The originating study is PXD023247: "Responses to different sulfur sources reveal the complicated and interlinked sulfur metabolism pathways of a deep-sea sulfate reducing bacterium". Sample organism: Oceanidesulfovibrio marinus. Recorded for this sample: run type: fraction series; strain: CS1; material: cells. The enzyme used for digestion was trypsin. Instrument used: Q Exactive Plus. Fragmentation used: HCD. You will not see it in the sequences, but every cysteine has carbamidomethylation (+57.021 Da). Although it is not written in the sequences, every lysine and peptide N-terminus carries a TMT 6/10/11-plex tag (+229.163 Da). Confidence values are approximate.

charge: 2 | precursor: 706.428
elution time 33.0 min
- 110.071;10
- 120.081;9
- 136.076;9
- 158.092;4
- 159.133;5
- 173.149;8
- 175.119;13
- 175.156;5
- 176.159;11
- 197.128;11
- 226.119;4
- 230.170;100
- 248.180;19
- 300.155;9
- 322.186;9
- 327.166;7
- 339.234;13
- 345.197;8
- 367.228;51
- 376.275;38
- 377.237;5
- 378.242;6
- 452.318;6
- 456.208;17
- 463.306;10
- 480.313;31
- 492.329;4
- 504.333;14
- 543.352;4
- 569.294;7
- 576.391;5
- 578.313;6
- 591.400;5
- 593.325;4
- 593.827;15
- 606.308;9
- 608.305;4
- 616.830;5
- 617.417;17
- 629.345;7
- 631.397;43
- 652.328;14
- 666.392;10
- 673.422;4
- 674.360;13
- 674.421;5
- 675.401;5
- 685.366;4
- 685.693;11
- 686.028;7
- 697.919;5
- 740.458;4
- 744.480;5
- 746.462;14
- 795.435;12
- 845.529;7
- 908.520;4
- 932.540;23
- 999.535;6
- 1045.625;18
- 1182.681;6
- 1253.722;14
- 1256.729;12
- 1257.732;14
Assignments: 110.071: imm(H); 230.170: whole tag; 339.234: a1; 367.228: b1; 376.275: y1; 452.318: a2; 480.313: b2; 504.333: y2; 617.417: y3; 666.392: b3; 697.919: p-NH3++; 746.462: y4; 795.435: b4; 908.520: b5; 932.540: y5; 1045.625: y6
First choice: HLWELQK
Est. probability: 99%
Mods: only the fixed ones
Elemental formula: C61[13C]8H108N14[15N]2O15
Monoisotopic mass: 1410.8389 Da
Matched intensity: 47%
Bond coverage: 6 of 6
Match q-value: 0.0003
Residues the ladder does not order: none